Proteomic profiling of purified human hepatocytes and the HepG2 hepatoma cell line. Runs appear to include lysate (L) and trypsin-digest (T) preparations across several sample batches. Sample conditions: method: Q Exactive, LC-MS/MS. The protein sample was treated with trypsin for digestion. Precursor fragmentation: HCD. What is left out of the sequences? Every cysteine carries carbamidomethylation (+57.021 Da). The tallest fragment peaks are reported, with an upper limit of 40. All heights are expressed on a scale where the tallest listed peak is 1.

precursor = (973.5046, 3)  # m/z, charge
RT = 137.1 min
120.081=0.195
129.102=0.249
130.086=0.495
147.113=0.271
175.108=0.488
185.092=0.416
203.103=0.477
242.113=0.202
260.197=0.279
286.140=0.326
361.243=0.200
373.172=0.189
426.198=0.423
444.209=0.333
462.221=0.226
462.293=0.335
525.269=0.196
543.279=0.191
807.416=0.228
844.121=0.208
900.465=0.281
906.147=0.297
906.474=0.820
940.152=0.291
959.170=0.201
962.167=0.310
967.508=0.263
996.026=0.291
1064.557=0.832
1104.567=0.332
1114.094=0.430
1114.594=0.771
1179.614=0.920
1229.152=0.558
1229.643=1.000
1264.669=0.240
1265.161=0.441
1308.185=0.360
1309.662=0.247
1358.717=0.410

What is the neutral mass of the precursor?
2917.492 Da, from (m/z − 1.00728) × 3.

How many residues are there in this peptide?
The peptide is 25 residues long.

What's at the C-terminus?
The residue is lysine (K).

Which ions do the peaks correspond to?
y1 +K: 147.113
y2 +L: 260.197
y3 +T: 361.243
y4 +T: 462.293
y16(2+): 996.026
y17(2+) +H: 1064.557
y18(2+) +V: 1114.094
y19(2+) +M: 1179.614
y20(2+) +V: 1229.152
y21(2+) +A: 1264.669
y22(2+) +S: 1308.185
y23(2+) +T: 1358.717
b2 +TT: 203.103
b5 +TSA: 462.221
b14(2+): 807.416
y1-18: 129.102
y1-17: 130.086
b2-18: 185.092
b3-18: 286.140
b4-18: 373.172
b5-18: 444.209
b6-18: 543.279
a2: 175.108
prec-18(3+): 967.508
y18(2+) M+1: 1114.594
y20(2+) M+1: 1229.643
y21(2+) M+1: 1265.161

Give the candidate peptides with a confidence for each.
TTTSAVMVHCLRQKTEEELLETTLK
Estimated probability: 99%
Could also be: none found

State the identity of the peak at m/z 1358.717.
At m/z 1358.717: y23(2+), corresponding to the last 23 residues (TSAVMVHCLRQKTEEELLETTLK), charge 2+.

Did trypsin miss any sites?
2 skipped, after R12 and K14.

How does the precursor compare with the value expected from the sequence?
Calculated m/z: 973.5036; error: +1.1 ppm.

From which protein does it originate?
Liver carboxylesterase 1 (CES1, P23141), residues 276 to 300.